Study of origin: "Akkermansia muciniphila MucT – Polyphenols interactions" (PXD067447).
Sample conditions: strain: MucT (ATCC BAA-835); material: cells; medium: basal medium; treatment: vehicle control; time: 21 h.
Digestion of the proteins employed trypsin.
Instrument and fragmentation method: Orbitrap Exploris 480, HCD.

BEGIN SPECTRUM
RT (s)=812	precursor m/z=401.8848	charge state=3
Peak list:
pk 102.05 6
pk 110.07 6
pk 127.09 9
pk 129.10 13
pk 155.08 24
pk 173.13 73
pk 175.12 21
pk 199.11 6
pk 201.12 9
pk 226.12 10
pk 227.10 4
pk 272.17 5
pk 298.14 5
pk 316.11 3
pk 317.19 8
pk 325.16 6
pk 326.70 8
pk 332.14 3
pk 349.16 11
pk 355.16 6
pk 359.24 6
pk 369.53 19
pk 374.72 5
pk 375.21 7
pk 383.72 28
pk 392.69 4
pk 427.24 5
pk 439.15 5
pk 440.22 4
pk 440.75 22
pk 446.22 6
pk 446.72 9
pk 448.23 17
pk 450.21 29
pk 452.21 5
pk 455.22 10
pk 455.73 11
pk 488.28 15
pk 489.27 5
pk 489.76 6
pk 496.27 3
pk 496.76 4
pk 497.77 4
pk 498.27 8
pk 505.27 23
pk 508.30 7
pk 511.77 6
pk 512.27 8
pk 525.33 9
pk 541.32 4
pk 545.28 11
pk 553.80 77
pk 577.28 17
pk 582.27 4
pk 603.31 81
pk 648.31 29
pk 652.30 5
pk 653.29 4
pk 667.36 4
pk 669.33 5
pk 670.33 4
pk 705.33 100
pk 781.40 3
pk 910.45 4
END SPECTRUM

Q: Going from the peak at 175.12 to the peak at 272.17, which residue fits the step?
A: With a residue mass of 97.05, proline (P) matches the gap of 97.05.

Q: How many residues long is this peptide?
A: Residues: 10.

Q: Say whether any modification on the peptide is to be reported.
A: Nope.

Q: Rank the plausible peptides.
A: PPEAFHPRPR, confident, 99%

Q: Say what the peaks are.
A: {"y9²⁺": 553.80, "y8²⁺": 505.27, "y7²⁺": 440.75, "y1": 175.12, "y9³⁺": 369.53, "y9-NH3²⁺": 545.28, "y4": 525.33, "y4-NH3": 508.30, "immonium H": 110.07, "immonium E": 102.05, "y2": 272.17, "internal PEA": 298.14, "y8-H2O²⁺ 13C": 496.76, "internal PEAFH": 582.27, "y8-H2O²⁺": 496.27}